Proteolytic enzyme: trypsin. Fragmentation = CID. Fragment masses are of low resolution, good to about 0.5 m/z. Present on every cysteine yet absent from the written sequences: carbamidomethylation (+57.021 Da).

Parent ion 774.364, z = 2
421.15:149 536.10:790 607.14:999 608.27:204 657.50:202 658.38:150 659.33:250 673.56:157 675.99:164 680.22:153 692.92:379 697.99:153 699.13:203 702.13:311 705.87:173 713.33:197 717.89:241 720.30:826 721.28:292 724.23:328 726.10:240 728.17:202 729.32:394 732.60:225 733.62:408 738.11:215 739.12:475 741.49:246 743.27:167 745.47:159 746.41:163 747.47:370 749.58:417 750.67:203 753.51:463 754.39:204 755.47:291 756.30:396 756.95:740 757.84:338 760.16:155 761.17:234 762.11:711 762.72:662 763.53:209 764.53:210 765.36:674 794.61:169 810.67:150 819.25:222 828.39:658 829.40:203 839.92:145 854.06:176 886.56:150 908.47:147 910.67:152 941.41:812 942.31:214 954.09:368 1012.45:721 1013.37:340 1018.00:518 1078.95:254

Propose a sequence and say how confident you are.
1) [Acetyl]-ANIDMAAVLADMDR	99%

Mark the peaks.
421.15: y3
536.10: y4
607.14: y5
720.30: y6
819.25: y7
717.89: y13(2+)
729.32: b7
828.39: b8
941.41: b9
1012.45: b10
765.36: p-H2O(2+)
608.27: y5 M+1
721.28: y6 M+1
829.40: b8 M+1
942.31: b9 M+1
1013.37: b10 M+1